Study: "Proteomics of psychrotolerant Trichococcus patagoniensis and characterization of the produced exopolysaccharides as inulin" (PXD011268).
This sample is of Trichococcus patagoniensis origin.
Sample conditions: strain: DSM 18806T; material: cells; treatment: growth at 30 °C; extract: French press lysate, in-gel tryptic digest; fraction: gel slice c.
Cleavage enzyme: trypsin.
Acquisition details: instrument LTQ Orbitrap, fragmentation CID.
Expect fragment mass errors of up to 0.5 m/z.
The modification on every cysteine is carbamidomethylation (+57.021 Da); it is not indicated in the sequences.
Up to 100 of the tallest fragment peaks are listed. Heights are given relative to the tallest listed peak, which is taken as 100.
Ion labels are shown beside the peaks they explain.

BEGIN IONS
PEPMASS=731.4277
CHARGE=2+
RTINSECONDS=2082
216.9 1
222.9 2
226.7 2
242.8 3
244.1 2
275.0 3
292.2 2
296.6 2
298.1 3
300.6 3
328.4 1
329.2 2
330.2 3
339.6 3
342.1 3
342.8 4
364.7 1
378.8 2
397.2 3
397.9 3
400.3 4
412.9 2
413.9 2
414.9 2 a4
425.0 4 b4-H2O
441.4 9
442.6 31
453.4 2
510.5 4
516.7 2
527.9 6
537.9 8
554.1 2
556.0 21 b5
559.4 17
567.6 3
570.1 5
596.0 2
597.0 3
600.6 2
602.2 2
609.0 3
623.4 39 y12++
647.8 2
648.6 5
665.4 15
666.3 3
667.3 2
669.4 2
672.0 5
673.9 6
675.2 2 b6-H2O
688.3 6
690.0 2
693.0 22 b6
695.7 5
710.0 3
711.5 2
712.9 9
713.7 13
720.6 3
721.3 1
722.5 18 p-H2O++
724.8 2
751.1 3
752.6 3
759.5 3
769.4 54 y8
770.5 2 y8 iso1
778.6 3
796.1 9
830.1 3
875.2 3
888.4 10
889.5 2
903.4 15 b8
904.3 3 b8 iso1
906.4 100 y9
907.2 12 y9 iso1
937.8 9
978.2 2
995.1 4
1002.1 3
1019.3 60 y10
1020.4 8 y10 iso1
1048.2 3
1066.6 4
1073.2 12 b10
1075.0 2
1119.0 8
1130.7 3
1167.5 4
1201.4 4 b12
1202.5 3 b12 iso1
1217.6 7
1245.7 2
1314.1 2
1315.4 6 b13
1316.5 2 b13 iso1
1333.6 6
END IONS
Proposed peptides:
#1 TDLLIHPIGLGANK (prob. 99%)
PTMs: none
Formula: C66H112N18O19
Theoretical neutral mass: 1460.8351 Da
Precursor mass error: +3.9 ppm
Intensity explained: 54%
Bonds covered: 8 of 13
From protein: Aryl-alcohol dehydrogenase-like predicted oxidoreductase (C8U37_1303, A0A2T5I8X1)
Residues: 10-23
Taxon: Trichococcus patagoniensis
Precursor neutral mass: 1460.841 Da
Order not shown by the fragments: T1-D2, P7-I8, G9-L10, G11-A12